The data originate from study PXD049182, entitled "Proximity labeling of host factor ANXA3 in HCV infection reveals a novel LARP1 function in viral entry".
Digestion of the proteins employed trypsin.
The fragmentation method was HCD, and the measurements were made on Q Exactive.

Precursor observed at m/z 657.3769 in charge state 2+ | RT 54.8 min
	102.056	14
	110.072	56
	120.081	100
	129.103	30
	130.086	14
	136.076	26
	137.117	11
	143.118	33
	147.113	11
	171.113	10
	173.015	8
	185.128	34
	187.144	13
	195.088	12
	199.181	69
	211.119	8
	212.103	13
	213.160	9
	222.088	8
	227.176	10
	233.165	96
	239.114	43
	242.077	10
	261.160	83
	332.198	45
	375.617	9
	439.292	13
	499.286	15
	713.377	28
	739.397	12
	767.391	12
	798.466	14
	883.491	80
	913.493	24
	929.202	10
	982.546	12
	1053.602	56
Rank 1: FLAVGLVDNTVR[+10.0083] (prob. 0.99)
Modifications: a heavy SILAC label on R12; Theoretical neutral mass: 1312.7379 Da; Intensity explained: 57%; Bonds covered: 6 of 11; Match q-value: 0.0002; Protein: Splicing factor 3B subunit 3 (SF3B3, Q15393); Protein positions: 604-615
What each peak is: imm F at 120.081; int. AV-28 at 143.118; int. AV at 171.113; y1 at 185.128; int. LV at 213.160; a2 at 233.165; b2 at 261.160; b3 at 332.198; y4 at 499.286; y6 at 713.377; y8 at 883.491; y9 at 982.546; y10 at 1053.602